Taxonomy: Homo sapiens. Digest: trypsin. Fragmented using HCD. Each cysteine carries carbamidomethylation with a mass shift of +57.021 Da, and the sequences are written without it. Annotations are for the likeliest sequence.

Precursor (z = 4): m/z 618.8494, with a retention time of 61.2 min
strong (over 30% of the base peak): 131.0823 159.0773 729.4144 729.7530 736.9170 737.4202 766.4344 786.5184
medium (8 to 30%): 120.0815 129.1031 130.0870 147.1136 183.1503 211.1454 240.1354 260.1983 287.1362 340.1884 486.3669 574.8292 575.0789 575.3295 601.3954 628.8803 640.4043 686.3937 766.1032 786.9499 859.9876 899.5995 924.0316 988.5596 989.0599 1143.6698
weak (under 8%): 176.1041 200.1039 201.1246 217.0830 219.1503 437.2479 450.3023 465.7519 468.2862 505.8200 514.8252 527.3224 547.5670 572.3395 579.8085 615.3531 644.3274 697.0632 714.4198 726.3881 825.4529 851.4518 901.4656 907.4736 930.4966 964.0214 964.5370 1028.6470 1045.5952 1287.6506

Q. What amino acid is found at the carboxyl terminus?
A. K = lysine.

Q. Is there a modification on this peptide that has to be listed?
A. No, nothing to report.

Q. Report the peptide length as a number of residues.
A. Residue count: 22.

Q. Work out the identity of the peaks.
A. 120.0815 F immonium | 129.1031 y1-H2O+ | 130.0870 y1-NH3+ | 131.0823 a2+ | 147.1136 y1+ | 159.0773 b2+ | 183.1503 internal PI-CO | 200.1039 internal AQ | 201.1246 internal VT | 211.1454 internal PI | 217.0830 internal TD | 260.1983 y2+ | 287.1362 b3+ | 340.1884 internal PIE | 450.3023 y8++ | 468.2862 internal PIEK | 486.3669 y4+ | 505.8200 y9-H2O++ | 514.8252 y9++ | 572.3395 y10++ | 601.3954 y5+ | 615.3531 internal PIEKF | 628.8803 y11++ | 686.3937 y12++ | 697.0632 y18+++ | 714.4198 internal PIEKFV | 729.4144 y19+++ | 729.7530 y19+++ isotope | 736.9170 y13++ | 737.4202 y13++ isotope | 786.5184 y7+ | 859.9876 y15++ | 899.5995 y8+ | 924.0316 y16++ | 988.5596 y17++ | 989.0599 y17++ isotope | 1028.6470 y9+ | 1143.6698 y10+

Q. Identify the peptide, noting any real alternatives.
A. SAQPIEKFVTDIDELGKDLLLK
Chance of being right: 99%

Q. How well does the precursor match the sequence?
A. +6.5 ppm, based on a calculated m/z of 618.8454.